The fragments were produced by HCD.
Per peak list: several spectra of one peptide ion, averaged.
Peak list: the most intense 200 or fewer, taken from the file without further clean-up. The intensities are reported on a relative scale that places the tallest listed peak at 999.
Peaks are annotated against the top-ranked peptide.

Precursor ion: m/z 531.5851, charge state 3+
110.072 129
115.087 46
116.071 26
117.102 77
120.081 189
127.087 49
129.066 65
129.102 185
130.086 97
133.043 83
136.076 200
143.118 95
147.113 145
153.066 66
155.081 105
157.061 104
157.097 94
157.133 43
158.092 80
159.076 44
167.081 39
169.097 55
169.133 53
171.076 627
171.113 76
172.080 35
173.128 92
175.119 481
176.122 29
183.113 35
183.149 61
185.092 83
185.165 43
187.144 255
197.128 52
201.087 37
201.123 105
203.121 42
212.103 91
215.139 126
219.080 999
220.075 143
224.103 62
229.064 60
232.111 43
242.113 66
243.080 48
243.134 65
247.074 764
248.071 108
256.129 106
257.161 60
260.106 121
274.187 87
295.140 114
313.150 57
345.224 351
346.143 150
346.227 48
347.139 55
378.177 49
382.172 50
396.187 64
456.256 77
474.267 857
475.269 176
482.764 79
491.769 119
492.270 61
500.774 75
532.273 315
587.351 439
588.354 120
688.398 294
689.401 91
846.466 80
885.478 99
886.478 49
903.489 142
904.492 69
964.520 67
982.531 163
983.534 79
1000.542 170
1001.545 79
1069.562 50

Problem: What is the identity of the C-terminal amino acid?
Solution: Arginine (R)

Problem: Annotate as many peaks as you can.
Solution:
  175.12 y1 +R
  274.19 y2 +V
  345.22 y3 +A
  474.27 y4 +E
  587.35 y5 +I
  688.40 y6 +T
  846.47 y8 +GT
  903.49 y9 +G
  1000.54 y10 +P
  500.77 y10(2+)
  247.07 b2 +DM
  346.14 b3 +V
  158.09 y1-NH3
  257.16 y2-NH3
  456.26 y4-H2O
  885.48 y9-H2O
  982.53 y10-H2O
  491.77 y10-H2O(2+)
  1069.56 y11-H2O
  229.06 b2-H2O
  219.08 a2
  127.09 PG-CO internal
  143.12 AV-CO internal
  155.08 PG internal
  157.10 SP-CO internal
  159.08 GT internal
  167.08 SP-H2O internal
  171.11 AV internal
  185.09 SP internal
  187.14 TI-CO internal
  197.13 TI-H2O internal
  201.09 EA internal
  212.10 PGG internal
  215.14 TI internal
  220.08 C(+57.02)S-CO internal
  224.10 SPG-H2O internal
  232.11 VC(+57.02)-CO internal
  242.11 SPG internal
  243.13 IE internal
  248.07 C(+57.02)S internal
  260.11 VC(+57.02) internal
  313.15 PGGT internal
  347.14 VC(+57.02)S internal
  133.04 immonium C(cam)
  176.12 y1 isotope
  346.23 y3 isotope
  475.27 y4 isotope
  492.27 y10-H2O(2+) isotope
  588.35 y5 isotope
  689.40 y6 isotope
  886.48 y9-H2O isotope
  904.49 y9 isotope
  983.53 y10-H2O isotope
  1001.55 y10 isotope

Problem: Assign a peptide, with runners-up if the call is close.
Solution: DMVC(+57.02)SPGGTTIEAVR (confident)

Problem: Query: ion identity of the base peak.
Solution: Ion a2 is the peak at m/z 219.080: the first 2 residues (DM), charge 1+, minus CO.

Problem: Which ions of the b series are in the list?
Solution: b2 and b3.